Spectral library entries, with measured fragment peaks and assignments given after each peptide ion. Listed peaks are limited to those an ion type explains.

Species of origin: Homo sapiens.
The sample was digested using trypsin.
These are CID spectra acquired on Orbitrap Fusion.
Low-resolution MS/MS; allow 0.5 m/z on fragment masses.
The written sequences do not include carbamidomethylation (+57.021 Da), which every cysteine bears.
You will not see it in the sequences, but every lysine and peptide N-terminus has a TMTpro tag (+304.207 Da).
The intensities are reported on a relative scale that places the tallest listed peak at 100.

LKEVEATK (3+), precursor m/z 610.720
- 418.2;29 b1
- 451.3;38 y1
- 540.0;58 b4^2
- 595.4;61 b5-H2O^2
- 604.4;100 b5^2
- 623.4;23 y3
- 639.7;46 b6^2
- 690.5;47 b7^2
- 707.1;29 y7^2
- 752.5;39 y4
- 753.5;17 y4 13C
- 851.6;39 y5
Assignment confidence: confident, 99%

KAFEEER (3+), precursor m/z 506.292
- 175.1;12 y1
- 304.2;59 y2
- 355.2;3 y5^2
- 433.3;7 y3
- 469.5;22 b3-H2O^2
- 478.3;9 b3^2
- 500.3;14 precursor-H2O^3
- 542.9;29 b4^2
- 607.3;100 b5^2
- 671.7;35 b6^2
Assignment confidence: confident, 99%

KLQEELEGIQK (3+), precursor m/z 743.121
- 451.3;100 y1
- 554.5;44 b4^2
- 562.4;19 y2-NH3
- 579.4;72 y2
- 619.0;97 b5^2
- 675.6;99 b6^2
- 731.0;77 b7-H2O^2
- 749.5;26 y4
- 768.4;88 b8^2
- 825.0;70 b9^2
- 878.6;29 y5
- 889.2;80 b10^2
Assignment confidence: confident, 99%

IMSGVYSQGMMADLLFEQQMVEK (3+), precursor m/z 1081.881
- 451.3;29 y1
- 580.4;32 y2
- 581.4;12 y2 13C
- 679.5;32 y3
- 680.4;11 y3 13C
- 745.7;13 b11^2
- 792.5;15 b5
- 810.5;23 y4
- 811.5;11 y4 13C
- 838.4;11 b13^2
- 895.2;16 b14^2
- 938.6;16 y5
- 955.5;18 b6
- 1170.7;11 b8
- 1195.6;18 y7
- 1217.8;34 b19^2
- 1283.4;100 b20^2
- 1333.1;34 b21^2
- 1340.6;13 b10-H2O
- 1342.7;13 y8
- 1397.6;11 b22^2
Assignment confidence: confident, 99%

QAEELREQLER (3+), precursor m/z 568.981
- 175.1;7 y1
- 304.2;3 y2
- 433.3;7 b1
- 472.5;100 y7^2
- 504.4;4 b2
- 516.4;8 b6^2
- 537.0;27 y8^2
- 605.4;3 a3
- 633.4;15 b3
- 634.3;5 b3 13C
- 637.0;3 y10^2
- 645.1;11 b8^2
- 656.4;4 y5-H2O
- 674.4;5 y5
- 701.6;8 b9^2
- 762.4;35 b4
- 763.5;9 b4 13C
- 766.1;73 b10^2
- 875.6;37 b5
- 876.6;12 b5 13C
Assignment confidence: confident, 99%

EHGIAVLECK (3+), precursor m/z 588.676
- 371.0;11 y3^2 or b4^2
- 406.7;49 b5^2
- 451.4;28 y1
- 452.3;4 y1 13C
- 456.4;83 b6^2
- 513.0;54 b7^2
- 577.5;100 b8^2
- 582.7;9 precursor-H2O^3
- 610.4;4 b3-H2O
- 611.4;45 y2
- 612.4;11 y2 13C
- 657.6;26 b9^2
- 740.4;41 y3
- 812.6;3 b5
- 853.5;21 y4
- 854.5;7 y4 13C
- 911.6;7 b6
- 912.6;3 b6 13C
- 952.6;5 y5
- 1024.7;4 b7
Assignment confidence: confident, 99%